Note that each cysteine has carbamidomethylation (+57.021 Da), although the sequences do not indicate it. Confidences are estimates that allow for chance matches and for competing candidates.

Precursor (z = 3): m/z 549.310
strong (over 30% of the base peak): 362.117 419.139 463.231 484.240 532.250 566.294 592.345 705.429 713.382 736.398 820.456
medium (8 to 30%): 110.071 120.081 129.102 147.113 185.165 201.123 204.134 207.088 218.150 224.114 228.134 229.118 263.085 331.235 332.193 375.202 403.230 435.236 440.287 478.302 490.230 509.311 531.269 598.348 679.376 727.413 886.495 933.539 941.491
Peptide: KTPLSADLDLNFLAK - 99%
Mods: none; Elemental formula: C75H124N18O23; Bond coverage: 9 of 14; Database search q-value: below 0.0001; Precursor neutral mass: 1644.908 Da; Order taken from the database: K1-L4, S5-D7
Annotation: 120.081 imm F, 129.102 y1-H2O, 147.113 y1, 201.123 y2-NH3, 218.150 y2, 331.235 y3, 375.202 internal LNF, 440.287 b4, 478.302 y4, 484.240 internal PLSAD, 490.230 internal DLNF, 509.311 b5-H2O, 592.345 y5, 705.429 y6, 713.382 b7, 820.456 y7, 933.539 y8, 941.491 b9

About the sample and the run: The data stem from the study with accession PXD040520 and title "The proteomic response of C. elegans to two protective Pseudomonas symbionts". The sample was obtained from Caenorhabditis elegans. Conditions of this sample: material: whole body; genotype: wild type; treatment: Escherichia coli OP50 (control); time: 12 h post L4 (young adult); medium: peptone-free medium plates. The protease here was trypsin. The measurements used Orbitrap Fusion Lumos as the mass spectrometer and HCD for fragmentation.